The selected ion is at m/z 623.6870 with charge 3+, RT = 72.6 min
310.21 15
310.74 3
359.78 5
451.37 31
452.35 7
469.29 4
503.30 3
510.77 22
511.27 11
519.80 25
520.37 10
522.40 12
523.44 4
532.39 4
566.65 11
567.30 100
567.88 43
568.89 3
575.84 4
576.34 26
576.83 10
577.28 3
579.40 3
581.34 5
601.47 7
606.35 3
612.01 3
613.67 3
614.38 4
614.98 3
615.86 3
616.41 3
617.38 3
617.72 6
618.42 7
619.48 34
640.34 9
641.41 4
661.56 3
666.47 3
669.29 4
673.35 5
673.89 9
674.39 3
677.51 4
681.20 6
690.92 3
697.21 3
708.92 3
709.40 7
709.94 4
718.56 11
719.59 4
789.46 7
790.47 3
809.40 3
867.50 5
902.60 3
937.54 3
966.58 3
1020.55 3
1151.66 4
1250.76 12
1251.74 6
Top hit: [+304.2071]-EM[+15.9949]PMQTLVPAK[+304.2071], 90%; else [+304.2071]-EMPM[+15.9949]QTLVPAK[+304.2071], 10%
The fragments leave the site open.
Chemical formula: C70[13C]14H143N15[15N]4O23S2 | Precursor mass error: -0.3 ppm | Intensity explained: 60% | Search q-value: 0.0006 | Neutral mass: 1868.039 Da
Interpreted peaks, assuming the first:
451.37: y_1
522.40: y_2
619.48: y_3
310.21: y_3++
718.56: y_4
359.78: y_4++
581.34: b_2
809.40: b_4
937.54: b_5
469.29: b_5++
519.80: b_6++
1151.66: b_7
576.34: b_7++
1250.76: b_8
601.47: y_3-H2O
1020.55: b_6-H2O
510.77: b_6-H2O++
567.30: b_7-H2O++
452.35: y_1 isotope
523.44: y_2 isotope
719.59: y_4 isotope
1251.74: b_8 isotope

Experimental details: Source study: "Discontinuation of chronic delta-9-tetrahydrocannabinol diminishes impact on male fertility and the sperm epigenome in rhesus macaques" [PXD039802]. The sample material stems from Macaca mulatta. Experimental condition: run type: fraction series; material: seminal fluid; mixed conditions: pre-THC, moderate THC, heavy THC and post-discontinuation samples plus pooled reference. The digest was prepared with trypsin. For these measurements the instrument was Orbitrap Fusion. Fragment masses are of low resolution, good to about 0.5 m/z.